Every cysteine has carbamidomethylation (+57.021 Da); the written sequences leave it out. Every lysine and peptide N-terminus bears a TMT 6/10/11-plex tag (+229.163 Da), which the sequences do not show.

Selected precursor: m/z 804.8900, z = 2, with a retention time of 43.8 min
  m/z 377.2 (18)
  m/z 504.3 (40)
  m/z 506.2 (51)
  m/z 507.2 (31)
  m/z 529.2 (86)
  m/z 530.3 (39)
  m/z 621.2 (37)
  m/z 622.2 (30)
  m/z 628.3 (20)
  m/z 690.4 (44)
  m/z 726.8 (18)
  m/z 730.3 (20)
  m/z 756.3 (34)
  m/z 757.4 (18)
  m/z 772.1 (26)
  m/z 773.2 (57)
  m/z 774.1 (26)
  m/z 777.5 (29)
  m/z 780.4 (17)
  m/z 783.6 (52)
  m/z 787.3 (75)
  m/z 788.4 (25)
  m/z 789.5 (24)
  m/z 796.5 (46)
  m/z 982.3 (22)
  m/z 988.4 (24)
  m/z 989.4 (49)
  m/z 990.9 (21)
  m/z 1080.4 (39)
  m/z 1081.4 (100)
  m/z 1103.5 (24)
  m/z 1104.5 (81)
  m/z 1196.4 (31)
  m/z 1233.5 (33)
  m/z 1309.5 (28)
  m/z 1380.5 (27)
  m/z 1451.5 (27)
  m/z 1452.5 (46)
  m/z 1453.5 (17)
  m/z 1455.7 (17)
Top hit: ALDVTGSDDEMAR
Probability: 90%
Close rivals: none in contention
Modified residues: only the fixed ones | Calculated mass: 1607.7664 Da | Precursor error: -0.6 ppm | Explained intensity: 23% | Backbone bonds with an ion: 5 of 12 | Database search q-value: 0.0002
Peak identities: y3+ at 377.2; y4+ at 506.2; y5+ at 621.2; y10+ at 1080.4; b3+ at 529.2; b4+ at 628.3; b8+ at 988.4; b9+ at 1103.5; b3+ 13C at 530.3

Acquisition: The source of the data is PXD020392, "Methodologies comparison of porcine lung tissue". The sample under study is from Sus scrofa domesticus. Lung proteins extracted by boiling in SDS/NP-40 lysis buffer, BCA and in-gel quantitation, TMT 11-plex labelling, peptide fractionation, Orbitrap LC-MS with MS2, SPS-MS3 or RTS-MS3 acquisition. Experimental condition: material: lung tissue; tmt mix: control and hydrogen sulfide inhalation lung samples; fraction: fraction 4. Digestion of the proteins employed trypsin. Setup: Orbitrap Fusion Lumos, CID. The fragment scans are low resolution (about ±0.5 m/z).